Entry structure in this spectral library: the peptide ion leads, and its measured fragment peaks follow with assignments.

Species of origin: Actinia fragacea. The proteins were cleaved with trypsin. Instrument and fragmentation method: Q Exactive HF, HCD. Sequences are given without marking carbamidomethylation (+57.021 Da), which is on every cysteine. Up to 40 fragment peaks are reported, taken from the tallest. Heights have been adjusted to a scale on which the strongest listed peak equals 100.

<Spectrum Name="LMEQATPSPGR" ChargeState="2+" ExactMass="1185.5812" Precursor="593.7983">
<masses>104.053 110.072 120.081 129.103 131.118 133.044 136.076 147.113 157.098 169.134 175.119 185.093 204.135 209.989 217.138 225.124 233.096 242.150 245.133 268.129 312.180 373.209 425.262 513.279 524.331 550.797 614.326 652.388 653.362 685.364 732.327 739.422 759.908 813.423 833.375 902.485 942.465 946.458 1003.531 1057.490</masses>
<heights>15 21 22 48 29 22 26 27 41 30 54 45 19 14 39 20 15 71 17 15 15 21 20 73 17 28 31 21 15 35 33 76 16 24 71 62 39 100 57 14</heights>
<ion>"Imm-M" "" "" "" "" "" "" "" "" "" "y1" "" "" "" "a2" "" "" "" "b2" "" "" "" "" "y5" "" "" "y6" "" "" "y7" "" "" "" "y8" "" "" "y9" "" "" ""</ion>
</Spectrum>
P(correct): 99%

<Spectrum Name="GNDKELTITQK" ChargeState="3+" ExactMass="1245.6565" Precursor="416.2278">
<masses>101.072 102.056 120.081 127.051 129.103 130.087 141.103 147.113 155.082 172.072 175.119 187.145 191.118 215.139 219.113 230.114 240.135 244.166 246.157 257.161 258.145 275.172 289.162 303.162 315.167 375.198 376.220 381.680 461.211 488.283 489.304 534.242 544.236 590.352 599.315 608.278 614.388 616.341 657.320 665.300</masses>
<heights>22 23 42 32 94 23 29 46 19 17 21 32 39 18 16 36 19 44 25 18 29 20 45 27 20 17 100 82 24 23 46 23 29 31 20 20 34 16 19 96</heights>
<ion>"Imm-Q" "Imm-E" "" "" "y1-H2O" "y1-NH3" "" "y1" "" "b2" "" "" "" "" "" "" "" "" "" "y2-H2O" "y2-NH3" "y2" "" "" "" "" "y3" "" "" "" "y4" "" "b5" "y5" "" "" "" "" "b6" ""</ion>
</Spectrum>
P(correct): 99%